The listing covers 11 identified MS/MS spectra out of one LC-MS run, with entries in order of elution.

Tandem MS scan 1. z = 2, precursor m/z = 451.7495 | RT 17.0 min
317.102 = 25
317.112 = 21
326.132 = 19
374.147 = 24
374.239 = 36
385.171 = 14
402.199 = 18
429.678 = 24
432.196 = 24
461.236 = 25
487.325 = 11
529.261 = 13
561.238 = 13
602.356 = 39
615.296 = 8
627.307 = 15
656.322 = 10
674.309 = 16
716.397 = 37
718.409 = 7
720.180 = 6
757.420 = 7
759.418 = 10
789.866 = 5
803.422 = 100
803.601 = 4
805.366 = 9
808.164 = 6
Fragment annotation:
374.239  y3 +INK
487.325  y4 +I
602.356  y5 +D
716.397  y6 +N
803.422  y7 +S
529.261  b5
317.112  int(SND)
Match: VSNDIINK
Match confidence: high, 99%

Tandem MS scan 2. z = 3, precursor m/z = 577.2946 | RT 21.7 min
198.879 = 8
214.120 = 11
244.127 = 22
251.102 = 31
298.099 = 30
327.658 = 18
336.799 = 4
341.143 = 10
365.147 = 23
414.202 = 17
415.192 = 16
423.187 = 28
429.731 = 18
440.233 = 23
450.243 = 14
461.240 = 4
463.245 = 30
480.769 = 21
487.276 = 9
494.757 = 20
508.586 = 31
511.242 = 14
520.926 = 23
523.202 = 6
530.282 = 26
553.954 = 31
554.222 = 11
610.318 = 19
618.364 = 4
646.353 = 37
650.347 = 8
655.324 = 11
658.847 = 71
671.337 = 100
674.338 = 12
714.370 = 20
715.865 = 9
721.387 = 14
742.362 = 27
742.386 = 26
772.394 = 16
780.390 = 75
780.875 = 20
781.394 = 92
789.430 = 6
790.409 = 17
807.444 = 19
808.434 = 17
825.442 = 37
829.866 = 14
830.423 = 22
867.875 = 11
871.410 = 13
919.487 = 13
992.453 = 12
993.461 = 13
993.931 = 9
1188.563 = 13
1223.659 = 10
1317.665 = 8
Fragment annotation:
671.337  y6
742.362  y7 +A
992.453  y9 +SY
658.847  y12++ +PVK
780.390  y14++ +NE
414.202  b4
511.242  b5 +P
610.318  b6 +V
825.442  b8 +KS
494.757  b9++ +Y
530.282  b10++ +A
327.658  y6-NH3++
714.370  y13-H2O++
721.387  b7-NH3
807.444  b8-H2O
808.434  b8-NH3
341.143  int(NEP)
646.353  int(PVKSYA)
993.461  y9 13C
Match: AVNEPVKSYAPNSPEK
Match confidence: high, 99%

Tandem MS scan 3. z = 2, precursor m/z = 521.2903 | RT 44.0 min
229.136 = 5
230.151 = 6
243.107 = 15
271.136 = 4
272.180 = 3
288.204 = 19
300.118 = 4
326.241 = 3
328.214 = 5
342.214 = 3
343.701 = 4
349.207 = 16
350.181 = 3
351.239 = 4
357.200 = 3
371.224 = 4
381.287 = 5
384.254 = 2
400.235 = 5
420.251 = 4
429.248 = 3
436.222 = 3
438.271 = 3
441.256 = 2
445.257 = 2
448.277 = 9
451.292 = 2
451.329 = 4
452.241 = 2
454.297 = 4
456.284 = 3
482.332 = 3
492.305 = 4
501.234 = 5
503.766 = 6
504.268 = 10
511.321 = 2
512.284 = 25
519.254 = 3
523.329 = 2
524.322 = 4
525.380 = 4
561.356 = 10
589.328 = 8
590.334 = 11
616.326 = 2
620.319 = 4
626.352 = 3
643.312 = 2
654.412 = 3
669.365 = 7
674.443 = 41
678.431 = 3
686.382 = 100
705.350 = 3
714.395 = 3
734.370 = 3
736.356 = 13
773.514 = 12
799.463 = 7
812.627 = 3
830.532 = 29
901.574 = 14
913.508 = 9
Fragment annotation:
288.204  y2 +LR
589.328  y5 +SVD
686.382  y6 +P
799.463  y7 +I
400.235  y7++
913.508  y8 +N
243.107  b2 +QN
436.222  b4-NH3
736.356  b7-H2O
512.284  precursor-H2O++
Match: QNIPSVDLR
Match confidence: high, 99%

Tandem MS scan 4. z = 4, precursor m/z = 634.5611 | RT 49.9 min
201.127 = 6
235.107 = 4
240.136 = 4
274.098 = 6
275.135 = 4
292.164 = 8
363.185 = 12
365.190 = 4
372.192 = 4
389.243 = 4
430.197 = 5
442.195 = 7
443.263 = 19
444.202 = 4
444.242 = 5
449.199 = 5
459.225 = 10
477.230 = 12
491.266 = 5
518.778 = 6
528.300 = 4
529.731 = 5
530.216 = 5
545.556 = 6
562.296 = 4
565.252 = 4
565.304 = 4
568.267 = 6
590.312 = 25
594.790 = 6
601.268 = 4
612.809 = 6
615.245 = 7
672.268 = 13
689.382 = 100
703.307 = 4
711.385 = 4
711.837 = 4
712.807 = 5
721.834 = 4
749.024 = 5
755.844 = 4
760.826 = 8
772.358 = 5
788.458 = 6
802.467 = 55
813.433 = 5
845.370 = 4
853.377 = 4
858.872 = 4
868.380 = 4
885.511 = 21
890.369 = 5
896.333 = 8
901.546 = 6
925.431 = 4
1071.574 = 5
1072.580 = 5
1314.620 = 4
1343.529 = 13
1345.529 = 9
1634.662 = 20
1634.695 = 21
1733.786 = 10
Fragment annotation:
363.185  y3 +SEK
477.230  y4 +N
590.312  y5 +I
689.382  y6 +V
802.467  y7 +I
901.546  y8 +V
292.164  b2 +YK
594.790  b10++
703.307  b12++ +C(+57.02)G
760.826  b13++ +D
1634.695  b14 +N
1733.786  b15 +V
275.135  b2-NH3
372.192  b3-NH3
459.225  b4-NH3
858.872  b15-NH3++
Match: YKPSYTPHVDC(+57.02)GDNVIVINSEK
Match confidence: fairly high, 90%

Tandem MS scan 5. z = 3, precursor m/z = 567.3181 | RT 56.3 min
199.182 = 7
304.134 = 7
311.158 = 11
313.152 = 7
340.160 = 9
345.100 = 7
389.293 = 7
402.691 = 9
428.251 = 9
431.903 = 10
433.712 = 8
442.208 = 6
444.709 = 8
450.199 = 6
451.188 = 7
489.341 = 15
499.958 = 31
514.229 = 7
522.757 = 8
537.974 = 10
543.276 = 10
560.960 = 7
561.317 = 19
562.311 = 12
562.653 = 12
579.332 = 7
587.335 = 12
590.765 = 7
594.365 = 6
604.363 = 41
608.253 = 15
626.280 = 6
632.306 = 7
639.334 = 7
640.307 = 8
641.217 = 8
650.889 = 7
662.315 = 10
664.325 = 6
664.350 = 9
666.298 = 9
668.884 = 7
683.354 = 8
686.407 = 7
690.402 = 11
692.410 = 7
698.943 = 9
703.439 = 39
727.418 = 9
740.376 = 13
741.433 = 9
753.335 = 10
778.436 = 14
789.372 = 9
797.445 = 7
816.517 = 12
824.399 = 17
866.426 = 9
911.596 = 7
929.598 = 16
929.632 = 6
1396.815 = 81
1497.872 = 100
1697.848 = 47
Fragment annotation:
489.341  y4
604.363  y5 +D
703.439  y6 +V
816.517  y7 +L
929.598  y8 +L
1396.815  y12
1497.872  y13 +T
499.958  y13+++
304.134  b3 +AMT
587.335  y5-NH3
686.407  y6-NH3
911.596  y8-H2O
690.402  y12-NH3++
753.335  b7-H2O
866.426  b8-H2O
561.317  precursor-H2O+++
313.152  int(TPN)
340.160  int(PNQ)
Match: AMTPNQQLLVDTIKK
Match confidence: high, 99%

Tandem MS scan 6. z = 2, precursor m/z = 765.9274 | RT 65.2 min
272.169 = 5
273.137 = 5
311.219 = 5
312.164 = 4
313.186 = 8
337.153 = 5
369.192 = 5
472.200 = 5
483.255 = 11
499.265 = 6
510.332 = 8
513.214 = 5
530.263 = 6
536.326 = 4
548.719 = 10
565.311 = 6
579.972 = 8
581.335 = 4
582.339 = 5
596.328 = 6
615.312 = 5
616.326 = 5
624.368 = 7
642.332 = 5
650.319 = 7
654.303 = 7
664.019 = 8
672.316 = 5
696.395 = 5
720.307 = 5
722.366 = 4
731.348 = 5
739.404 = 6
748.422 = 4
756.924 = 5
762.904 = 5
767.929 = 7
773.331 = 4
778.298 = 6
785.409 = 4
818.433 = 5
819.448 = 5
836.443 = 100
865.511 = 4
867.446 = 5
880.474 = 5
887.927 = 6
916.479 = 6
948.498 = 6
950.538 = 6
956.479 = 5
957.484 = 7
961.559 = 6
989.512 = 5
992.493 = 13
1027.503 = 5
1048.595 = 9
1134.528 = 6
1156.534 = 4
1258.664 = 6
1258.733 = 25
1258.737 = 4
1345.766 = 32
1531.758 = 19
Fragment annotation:
642.332  y5
836.443  y7 +PP
1048.595  y9 +VL
1258.733  y11 +PI
1345.766  y12 +S
483.255  b5
722.366  y6-NH3
756.924  precursor-H2O++
Match: NASPIVLPPLMHNK
Match confidence: high, 99%

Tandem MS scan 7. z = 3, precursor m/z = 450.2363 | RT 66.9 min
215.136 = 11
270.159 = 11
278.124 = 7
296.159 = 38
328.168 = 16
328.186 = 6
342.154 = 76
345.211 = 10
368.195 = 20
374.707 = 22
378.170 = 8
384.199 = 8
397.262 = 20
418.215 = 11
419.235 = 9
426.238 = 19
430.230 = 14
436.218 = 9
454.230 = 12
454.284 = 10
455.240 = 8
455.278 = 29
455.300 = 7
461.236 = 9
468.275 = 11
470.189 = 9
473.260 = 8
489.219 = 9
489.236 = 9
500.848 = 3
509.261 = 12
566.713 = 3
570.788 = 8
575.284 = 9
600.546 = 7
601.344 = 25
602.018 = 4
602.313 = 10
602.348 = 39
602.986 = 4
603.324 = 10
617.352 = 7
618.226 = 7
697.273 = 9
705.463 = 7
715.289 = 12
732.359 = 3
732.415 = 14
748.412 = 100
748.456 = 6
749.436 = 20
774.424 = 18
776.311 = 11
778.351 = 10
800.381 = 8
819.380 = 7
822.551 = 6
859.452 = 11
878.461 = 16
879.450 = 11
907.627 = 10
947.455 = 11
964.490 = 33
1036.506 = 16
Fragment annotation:
397.262  y3 +HLK
454.284  y4 +G
601.344  y5 +F
748.412  y6 +F
374.707  y6++
964.490  y8 +SE
859.452  y7-H2O
430.230  y7-H2O++
947.455  y8-NH3
509.261  y9-H2O++
296.159  b3-H2O
454.230  b5-H2O
215.136  a2
342.154  int(FGH)
455.240  int(FGHL)
Match: ELAASEFFGHLK
Match confidence: fairly high, 90%

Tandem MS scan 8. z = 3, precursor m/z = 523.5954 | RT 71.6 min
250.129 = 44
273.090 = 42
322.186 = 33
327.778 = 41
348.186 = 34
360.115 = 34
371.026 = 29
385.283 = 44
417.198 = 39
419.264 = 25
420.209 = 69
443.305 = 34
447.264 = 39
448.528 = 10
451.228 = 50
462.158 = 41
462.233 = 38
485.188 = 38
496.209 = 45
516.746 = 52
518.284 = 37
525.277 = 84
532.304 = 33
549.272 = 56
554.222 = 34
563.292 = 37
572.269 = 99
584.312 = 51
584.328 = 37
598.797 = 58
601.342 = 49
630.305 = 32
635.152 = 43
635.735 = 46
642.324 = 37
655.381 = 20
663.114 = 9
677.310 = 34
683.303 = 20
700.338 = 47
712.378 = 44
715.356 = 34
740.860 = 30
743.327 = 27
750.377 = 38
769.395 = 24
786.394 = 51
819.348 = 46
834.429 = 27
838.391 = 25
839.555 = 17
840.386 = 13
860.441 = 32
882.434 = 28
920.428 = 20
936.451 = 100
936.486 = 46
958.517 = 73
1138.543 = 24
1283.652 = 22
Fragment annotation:
572.269  y4
700.338  y5 +Q
936.451  y7 +VH
525.277  y8++ +L
598.797  y9++ +F
1283.652  y10 +S
642.324  y10++
683.303  y5-NH3
740.860  y12-NH3++
554.222  int(QFYD)
Match: ADVSFLVHQFYDK
Match confidence: high, 99%

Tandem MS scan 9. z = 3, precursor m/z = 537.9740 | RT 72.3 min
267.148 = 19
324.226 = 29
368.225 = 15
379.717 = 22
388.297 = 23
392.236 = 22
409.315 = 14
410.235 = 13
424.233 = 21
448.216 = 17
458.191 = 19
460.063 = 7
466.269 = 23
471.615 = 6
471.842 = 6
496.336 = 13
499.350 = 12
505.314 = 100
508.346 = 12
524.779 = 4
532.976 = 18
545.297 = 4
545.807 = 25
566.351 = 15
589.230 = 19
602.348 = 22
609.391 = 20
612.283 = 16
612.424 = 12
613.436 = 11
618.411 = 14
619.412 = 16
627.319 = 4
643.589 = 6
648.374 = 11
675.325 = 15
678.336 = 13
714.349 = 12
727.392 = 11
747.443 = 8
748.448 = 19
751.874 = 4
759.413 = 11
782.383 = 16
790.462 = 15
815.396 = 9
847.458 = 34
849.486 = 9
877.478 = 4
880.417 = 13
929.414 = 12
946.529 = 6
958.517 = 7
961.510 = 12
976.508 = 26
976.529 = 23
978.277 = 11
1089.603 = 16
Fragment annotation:
388.297  y3 +LKK
648.374  y5 +EM
847.458  y7 +AQ
424.233  y7++
976.508  y8 +E
1089.603  y9 +I
545.297  y9++
410.235  b4
759.413  y6-NH3
379.717  y6-H2O++
958.517  y8-H2O
392.236  b4-H2O
505.314  b5-H2O
747.443  b7-H2O
946.529  b9-H2O
324.226  int(PII)
566.351  int(PIIIE)
Match: QAPIIIEAQEMLKK
Match confidence: fairly high, 90%

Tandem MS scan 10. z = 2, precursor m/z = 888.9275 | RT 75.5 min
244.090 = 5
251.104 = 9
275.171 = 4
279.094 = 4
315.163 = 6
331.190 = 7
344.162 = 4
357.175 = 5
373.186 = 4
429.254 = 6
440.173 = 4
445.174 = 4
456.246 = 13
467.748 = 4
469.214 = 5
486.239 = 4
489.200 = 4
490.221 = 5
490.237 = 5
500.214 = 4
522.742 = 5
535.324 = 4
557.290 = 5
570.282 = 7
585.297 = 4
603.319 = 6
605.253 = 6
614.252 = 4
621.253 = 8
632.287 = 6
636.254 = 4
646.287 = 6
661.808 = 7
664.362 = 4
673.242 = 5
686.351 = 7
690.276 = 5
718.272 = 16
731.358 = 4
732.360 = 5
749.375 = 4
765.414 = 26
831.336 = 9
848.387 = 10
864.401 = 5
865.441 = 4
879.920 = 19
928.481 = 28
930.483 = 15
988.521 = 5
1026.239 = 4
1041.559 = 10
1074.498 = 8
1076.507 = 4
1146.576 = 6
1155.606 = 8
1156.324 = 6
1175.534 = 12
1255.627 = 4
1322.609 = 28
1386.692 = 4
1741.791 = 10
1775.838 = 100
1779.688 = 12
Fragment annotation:
469.214  y3 +YMR
632.287  y4 +Y
731.358  y5 +V
357.175  b4
456.246  b5 +V
603.319  b6 +F
585.297  b6-H2O
686.351  b7-H2O
879.920  precursor-H2O++
Match: IAGDVFTNDIVYYMR
Match confidence: fairly high, 90%
Another precursor seems to contribute: YDLNDNIYTEFLQK (2+), giving y2 275.171, y4 535.324, b5 621.253, y6 765.414, y7 928.481, y8 1041.559, y9 1155.606

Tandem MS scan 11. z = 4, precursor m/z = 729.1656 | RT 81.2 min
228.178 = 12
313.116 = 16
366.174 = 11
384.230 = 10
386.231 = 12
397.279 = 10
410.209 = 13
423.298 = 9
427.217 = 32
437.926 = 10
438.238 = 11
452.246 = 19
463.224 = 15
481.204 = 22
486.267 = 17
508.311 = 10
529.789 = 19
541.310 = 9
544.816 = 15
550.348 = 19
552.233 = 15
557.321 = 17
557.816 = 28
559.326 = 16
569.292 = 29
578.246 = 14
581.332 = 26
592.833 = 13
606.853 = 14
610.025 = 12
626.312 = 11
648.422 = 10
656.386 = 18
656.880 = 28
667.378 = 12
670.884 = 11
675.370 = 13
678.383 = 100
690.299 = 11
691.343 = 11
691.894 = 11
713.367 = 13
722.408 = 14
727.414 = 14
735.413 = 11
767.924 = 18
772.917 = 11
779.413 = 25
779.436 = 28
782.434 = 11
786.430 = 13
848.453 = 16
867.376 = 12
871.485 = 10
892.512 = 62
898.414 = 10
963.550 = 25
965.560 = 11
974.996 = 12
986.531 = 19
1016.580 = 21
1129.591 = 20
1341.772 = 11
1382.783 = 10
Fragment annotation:
581.332  y5
678.383  y6 +P
779.436  y7 +T
892.512  y8 +L
963.550  y9 +A
423.298  b4
1016.580  b9
557.321  b10++ +P
606.853  b11++ +V
656.386  b12++ +V
1382.783  b13 +A
691.894  b13++
727.414  b14++ +A
427.217  int(PLTD)
481.204  int(HDLD)
569.292  int(PLTDAA)
691.343  int(PIHDLD)
Match: LLVPIHDLDPVVAAPLTDAALTPYSAIK
Match confidence: fairly high, 90%

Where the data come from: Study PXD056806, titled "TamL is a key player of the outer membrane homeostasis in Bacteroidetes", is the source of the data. The sample is from Flavobacterium johnsoniae. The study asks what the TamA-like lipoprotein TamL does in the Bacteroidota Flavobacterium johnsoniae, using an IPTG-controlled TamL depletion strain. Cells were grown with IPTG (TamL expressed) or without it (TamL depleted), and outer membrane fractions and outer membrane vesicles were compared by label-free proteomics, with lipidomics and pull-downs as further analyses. Sample details: medium: CYE medium. enzyme=trypsin. Mass spectrometer used: timsTOF Pro.